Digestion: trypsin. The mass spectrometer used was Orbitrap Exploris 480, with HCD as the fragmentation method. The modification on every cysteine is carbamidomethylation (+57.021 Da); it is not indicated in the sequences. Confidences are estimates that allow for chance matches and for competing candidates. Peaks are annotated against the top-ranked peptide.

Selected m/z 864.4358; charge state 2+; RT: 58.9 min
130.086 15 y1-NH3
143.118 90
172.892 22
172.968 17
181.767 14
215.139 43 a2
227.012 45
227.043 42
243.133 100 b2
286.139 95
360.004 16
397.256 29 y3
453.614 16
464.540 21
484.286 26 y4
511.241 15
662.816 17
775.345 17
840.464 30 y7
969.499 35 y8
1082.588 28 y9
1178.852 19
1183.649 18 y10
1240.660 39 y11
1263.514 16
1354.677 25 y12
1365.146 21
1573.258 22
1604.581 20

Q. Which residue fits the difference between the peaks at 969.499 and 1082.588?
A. Spacing 113.089 -> leucine or isoleucine (L/I), residue mass 113.084.

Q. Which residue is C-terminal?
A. Lysine, K.

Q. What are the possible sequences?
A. IEMNGTLEDQLSHLK (confidence 0.99)

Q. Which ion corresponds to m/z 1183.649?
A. The ion at m/z 1183.649 is y10, corresponding to the last 10 residues (TLEDQLSHLK), charge 1+.

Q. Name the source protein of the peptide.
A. Alpha-actinin-4 (ACTN4, O43707), residues 677 to 691.

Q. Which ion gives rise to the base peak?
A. Ion: b2. m/z: 243.133. Corresponds to the first 2 residues (IE), charge 1+.